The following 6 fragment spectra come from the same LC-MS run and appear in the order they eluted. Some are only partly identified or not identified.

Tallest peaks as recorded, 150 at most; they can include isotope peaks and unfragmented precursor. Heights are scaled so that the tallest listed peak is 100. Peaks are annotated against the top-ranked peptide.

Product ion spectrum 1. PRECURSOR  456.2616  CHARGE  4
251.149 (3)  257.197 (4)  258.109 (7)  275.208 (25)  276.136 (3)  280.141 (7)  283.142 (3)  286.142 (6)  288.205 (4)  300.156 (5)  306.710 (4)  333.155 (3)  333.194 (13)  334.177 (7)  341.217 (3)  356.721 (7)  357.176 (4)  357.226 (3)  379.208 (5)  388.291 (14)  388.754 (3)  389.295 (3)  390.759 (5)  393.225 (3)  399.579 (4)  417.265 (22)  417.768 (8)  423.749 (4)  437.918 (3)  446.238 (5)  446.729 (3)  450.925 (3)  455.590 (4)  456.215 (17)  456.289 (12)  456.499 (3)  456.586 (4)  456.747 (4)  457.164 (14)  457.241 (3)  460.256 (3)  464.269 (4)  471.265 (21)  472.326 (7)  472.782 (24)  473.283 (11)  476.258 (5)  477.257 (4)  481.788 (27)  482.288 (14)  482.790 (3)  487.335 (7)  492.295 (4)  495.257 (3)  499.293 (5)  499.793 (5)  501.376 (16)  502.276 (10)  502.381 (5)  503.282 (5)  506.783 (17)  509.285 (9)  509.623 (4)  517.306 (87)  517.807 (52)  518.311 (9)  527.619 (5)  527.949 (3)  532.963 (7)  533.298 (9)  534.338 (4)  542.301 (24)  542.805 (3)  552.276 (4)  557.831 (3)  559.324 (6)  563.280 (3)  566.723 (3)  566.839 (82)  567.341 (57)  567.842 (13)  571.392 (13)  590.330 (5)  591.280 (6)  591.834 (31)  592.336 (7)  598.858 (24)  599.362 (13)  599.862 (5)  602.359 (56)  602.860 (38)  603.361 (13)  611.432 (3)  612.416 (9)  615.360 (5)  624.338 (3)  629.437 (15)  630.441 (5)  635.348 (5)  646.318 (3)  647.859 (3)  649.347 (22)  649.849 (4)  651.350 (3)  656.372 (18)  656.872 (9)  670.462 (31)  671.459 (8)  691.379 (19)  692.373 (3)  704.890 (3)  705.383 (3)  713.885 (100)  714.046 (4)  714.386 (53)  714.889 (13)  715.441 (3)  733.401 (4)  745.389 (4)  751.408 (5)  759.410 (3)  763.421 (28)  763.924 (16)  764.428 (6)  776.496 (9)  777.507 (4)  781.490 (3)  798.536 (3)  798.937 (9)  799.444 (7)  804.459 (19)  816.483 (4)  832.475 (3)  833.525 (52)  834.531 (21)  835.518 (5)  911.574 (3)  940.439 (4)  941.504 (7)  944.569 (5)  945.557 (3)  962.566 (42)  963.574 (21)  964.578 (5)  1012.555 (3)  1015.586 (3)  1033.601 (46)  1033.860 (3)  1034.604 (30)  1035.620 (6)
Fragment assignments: no ion series assigned
Peptide: none found
Precursor neutral mass: 1821.017 Da
Several fragments fit a peptide of similar m/z: YAVAEGFQLLKK, 3+, precursor 456.26. Ions: 275.208 = y2 | 334.177 = b3 | 388.291 = y3 | 501.376 = y4 | 591.280 = b6 | 629.437 = y5 | 833.525 = y7 | 962.566 = y8 | 1033.601 = y9

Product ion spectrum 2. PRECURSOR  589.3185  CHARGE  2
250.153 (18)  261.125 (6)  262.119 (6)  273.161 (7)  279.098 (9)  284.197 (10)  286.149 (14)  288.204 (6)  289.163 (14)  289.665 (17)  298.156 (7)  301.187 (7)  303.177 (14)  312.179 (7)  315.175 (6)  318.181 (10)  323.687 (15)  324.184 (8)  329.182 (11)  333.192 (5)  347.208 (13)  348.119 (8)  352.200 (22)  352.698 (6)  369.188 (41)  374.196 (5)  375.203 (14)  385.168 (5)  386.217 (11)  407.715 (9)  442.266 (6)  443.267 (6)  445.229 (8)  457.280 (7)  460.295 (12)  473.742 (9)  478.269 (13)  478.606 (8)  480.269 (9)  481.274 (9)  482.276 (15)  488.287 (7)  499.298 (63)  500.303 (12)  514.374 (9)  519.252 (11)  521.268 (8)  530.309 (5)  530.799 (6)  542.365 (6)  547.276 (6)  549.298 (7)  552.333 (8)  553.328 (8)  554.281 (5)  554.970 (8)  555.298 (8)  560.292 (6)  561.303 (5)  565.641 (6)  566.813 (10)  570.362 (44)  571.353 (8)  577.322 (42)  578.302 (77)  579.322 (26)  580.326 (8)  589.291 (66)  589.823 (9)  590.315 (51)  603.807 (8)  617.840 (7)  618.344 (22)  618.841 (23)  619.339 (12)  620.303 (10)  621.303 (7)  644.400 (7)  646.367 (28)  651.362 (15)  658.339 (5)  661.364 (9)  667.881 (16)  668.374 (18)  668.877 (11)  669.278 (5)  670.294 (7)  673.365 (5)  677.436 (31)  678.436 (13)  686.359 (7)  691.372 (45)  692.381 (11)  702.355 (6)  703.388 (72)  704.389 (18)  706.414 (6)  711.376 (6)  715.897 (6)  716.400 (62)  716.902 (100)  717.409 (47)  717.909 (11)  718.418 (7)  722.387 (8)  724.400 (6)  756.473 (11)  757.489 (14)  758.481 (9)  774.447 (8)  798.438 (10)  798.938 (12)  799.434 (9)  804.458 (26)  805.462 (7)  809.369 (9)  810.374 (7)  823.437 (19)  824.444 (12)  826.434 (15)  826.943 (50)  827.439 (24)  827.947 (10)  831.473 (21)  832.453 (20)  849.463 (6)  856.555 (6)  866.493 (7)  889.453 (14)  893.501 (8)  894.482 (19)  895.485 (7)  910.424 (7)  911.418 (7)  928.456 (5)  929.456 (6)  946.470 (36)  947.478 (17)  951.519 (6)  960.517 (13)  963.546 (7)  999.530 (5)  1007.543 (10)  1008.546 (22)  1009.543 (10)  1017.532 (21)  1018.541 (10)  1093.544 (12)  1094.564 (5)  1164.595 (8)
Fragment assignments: no ion series assigned
Peptide: unidentified
Precursor neutral mass: 1176.622 Da

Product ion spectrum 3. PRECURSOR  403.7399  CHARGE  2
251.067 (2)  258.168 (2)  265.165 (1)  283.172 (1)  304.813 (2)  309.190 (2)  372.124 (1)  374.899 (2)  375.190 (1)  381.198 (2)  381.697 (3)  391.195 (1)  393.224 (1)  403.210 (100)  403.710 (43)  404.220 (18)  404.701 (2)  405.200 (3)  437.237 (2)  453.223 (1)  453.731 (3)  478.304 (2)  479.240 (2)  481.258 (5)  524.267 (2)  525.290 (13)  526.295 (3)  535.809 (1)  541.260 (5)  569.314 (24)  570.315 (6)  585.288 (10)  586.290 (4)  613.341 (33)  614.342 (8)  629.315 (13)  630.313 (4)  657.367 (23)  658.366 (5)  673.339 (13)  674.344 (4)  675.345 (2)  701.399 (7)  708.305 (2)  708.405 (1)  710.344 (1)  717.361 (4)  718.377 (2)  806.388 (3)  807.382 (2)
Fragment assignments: no ion series assigned
Peptide: not identified
Precursor neutral mass: 805.465 Da

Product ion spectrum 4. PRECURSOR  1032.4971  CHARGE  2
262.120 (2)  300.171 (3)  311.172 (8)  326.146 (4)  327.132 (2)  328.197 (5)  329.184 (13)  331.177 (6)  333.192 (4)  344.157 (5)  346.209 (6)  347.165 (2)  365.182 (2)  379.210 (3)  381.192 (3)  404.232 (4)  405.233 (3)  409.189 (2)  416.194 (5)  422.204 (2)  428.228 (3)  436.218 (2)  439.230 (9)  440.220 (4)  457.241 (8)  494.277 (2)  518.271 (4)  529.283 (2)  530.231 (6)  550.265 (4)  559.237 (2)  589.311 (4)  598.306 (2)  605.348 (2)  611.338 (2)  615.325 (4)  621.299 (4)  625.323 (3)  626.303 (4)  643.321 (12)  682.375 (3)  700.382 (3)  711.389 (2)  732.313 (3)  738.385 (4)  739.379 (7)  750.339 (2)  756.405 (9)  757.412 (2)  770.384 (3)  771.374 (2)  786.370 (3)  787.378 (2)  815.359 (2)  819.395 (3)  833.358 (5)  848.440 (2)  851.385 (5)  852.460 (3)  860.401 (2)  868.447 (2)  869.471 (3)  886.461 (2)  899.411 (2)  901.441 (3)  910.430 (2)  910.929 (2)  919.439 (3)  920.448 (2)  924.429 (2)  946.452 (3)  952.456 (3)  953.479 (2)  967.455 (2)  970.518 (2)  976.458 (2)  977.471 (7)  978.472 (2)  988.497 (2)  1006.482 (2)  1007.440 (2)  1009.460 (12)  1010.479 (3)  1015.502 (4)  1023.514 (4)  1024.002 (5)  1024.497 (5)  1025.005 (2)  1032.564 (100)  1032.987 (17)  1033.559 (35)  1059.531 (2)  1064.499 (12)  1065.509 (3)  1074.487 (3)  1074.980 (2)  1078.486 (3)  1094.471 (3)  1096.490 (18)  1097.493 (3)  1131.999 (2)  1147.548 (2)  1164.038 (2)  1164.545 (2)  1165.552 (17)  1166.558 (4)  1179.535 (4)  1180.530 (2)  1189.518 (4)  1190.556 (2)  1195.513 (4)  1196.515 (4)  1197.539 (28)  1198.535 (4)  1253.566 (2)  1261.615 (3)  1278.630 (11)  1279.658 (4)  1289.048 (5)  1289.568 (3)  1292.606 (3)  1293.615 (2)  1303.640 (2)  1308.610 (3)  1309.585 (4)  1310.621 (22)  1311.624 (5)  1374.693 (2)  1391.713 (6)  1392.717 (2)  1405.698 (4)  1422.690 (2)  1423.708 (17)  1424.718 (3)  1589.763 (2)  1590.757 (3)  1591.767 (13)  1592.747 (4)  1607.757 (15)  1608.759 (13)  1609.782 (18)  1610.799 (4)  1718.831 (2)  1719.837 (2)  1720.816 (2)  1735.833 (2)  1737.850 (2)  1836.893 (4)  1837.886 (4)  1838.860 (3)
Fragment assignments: no ion series assigned
Peptide: no reliable match
Precursor neutral mass: 2062.980 Da

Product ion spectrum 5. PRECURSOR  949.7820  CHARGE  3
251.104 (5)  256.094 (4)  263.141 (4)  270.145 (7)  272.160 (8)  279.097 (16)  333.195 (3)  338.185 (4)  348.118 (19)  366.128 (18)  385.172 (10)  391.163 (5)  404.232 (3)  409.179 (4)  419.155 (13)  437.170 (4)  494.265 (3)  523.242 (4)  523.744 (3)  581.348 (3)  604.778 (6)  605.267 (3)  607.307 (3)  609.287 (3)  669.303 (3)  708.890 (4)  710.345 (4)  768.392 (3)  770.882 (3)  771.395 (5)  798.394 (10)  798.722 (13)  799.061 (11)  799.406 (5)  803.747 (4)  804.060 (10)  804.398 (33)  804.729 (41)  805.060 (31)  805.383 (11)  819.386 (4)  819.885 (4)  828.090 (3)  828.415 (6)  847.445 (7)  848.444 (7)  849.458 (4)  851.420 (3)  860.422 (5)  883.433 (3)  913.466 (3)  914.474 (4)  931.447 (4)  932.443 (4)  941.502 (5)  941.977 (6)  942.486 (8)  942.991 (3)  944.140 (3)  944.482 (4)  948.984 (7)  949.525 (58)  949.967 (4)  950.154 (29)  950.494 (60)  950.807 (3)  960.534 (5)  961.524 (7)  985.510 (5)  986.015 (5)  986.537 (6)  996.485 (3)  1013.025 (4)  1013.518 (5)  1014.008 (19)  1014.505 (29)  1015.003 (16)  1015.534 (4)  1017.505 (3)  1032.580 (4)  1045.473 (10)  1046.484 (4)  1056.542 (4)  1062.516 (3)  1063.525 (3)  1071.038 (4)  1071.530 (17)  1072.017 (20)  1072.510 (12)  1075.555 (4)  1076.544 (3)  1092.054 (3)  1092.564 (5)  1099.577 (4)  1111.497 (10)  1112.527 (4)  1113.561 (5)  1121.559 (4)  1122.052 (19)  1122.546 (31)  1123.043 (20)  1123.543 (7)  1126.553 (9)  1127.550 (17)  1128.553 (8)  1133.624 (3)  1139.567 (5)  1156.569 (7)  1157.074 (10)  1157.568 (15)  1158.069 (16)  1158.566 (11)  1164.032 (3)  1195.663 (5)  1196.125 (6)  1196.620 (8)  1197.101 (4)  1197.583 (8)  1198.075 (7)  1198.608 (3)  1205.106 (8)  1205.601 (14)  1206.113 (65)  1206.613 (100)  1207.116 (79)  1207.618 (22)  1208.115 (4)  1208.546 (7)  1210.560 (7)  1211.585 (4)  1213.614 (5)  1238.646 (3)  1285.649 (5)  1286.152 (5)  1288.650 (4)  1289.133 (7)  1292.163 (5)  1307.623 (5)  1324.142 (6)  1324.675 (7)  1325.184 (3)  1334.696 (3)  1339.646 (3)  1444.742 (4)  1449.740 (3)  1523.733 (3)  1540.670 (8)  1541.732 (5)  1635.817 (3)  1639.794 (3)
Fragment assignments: no ion series assigned
Peptide: unassigned
Precursor neutral mass: 2846.324 Da

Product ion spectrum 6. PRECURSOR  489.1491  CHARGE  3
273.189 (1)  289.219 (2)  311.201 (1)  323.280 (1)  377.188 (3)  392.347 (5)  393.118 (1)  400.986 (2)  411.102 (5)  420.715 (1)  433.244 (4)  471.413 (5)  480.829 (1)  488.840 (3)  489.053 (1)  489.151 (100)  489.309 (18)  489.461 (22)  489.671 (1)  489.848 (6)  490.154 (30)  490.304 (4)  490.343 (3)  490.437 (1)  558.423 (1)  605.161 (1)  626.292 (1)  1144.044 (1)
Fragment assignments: no ion series assigned
Peptide: unknown
Precursor neutral mass: 1464.425 Da

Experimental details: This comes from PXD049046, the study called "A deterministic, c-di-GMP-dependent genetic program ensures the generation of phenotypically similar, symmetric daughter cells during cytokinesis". The biological source of the sample is Myxococcus xanthus. The sample: material: cells; treatment: biotin 100 µM and cephalexin 35 µg/ml; time: 4 h; medium: 1% CTT liquid medium; extract: streptavidin enrichment of biotinylated proteins, on-bead tryptic digest. Enzyme used for proteolysis: trypsin. Mass spectrometer: Orbitrap Exploris 480. Fragmentation method: HCD.